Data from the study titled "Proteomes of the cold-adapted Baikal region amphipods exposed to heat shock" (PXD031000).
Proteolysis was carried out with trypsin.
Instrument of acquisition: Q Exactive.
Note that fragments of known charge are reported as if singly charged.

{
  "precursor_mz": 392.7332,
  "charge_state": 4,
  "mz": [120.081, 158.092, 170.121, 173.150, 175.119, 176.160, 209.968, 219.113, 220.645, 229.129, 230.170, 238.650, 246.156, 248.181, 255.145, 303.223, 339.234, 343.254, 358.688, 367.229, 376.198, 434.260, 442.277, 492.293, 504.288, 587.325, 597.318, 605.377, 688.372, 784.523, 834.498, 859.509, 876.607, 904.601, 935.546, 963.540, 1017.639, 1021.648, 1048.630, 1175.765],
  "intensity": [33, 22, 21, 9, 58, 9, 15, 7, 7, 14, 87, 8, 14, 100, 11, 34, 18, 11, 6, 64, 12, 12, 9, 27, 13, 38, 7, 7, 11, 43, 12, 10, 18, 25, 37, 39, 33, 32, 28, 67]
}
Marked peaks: none
Rank 1: unassigned